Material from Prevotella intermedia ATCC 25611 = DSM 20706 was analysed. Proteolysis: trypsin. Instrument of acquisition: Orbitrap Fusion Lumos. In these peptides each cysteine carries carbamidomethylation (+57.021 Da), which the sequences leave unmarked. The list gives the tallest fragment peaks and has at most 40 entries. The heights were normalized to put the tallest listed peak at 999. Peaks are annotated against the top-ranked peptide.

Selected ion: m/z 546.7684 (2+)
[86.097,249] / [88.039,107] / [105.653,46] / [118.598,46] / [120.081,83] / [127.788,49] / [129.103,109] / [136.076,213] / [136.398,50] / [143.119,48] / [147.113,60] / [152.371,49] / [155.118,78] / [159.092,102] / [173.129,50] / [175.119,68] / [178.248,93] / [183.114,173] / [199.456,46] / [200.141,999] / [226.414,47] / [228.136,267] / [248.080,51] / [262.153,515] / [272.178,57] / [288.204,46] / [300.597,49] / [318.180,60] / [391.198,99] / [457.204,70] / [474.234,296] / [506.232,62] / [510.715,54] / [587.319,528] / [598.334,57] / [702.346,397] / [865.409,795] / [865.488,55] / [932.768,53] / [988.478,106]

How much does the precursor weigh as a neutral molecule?
A neutral mass of 1091.522 Da follows from (m/z − 1.00728) × 2.

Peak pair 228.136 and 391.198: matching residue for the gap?
The gap comes to 163.062. The residue that fits is tyrosine (Y), residue mass 163.063.

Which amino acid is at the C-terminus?
The residue is arginine (R).

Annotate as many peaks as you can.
{"imm L/I": 86.097, "imm D": 88.039, "imm Y": 136.076, "y1": 175.119, "a2": 200.141, "b2": 228.136, "y2": 262.153, "b3": 391.198, "y4-NH3": 457.204, "y4": 474.234, "b4": 506.232, "y5": 587.319, "y6": 702.346, "y7": 865.409}

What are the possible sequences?
1. NLYDIPDSR, 99%